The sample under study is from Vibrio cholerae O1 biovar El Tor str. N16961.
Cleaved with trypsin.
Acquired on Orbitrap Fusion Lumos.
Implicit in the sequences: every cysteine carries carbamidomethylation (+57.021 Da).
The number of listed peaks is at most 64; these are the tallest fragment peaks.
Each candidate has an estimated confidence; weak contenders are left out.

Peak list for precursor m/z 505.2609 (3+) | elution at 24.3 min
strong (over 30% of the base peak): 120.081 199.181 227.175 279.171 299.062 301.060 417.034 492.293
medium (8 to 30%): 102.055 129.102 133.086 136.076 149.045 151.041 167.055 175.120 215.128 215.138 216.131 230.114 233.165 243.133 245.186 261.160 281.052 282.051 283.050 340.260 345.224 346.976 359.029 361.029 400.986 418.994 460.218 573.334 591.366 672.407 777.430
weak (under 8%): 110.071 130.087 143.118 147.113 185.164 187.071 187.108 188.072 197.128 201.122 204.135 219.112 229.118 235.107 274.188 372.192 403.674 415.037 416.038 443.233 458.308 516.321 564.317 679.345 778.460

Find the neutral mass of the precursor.
Applying (m/z − 1.00728) × 3 yields 1512.761 Da.

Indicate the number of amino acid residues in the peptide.
Length: 13 residues.

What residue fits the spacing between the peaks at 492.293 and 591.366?
The gap equals 99.073 and corresponds to valine (V), which has a residue mass of 99.068.

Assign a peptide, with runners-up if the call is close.
1. ELFAEFGEVFAVR - 0.99

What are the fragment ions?
102.055 -> a_1; 120.081 -> imm F; 175.120 -> y_1; 215.138 -> a_2; 243.133 -> b_2; 274.188 -> y_2; 345.224 -> y_3; 372.192 -> b_3-H2O; 443.233 -> b_4-H2O; 492.293 -> y_4; 591.366 -> y_5; 777.430 -> y_7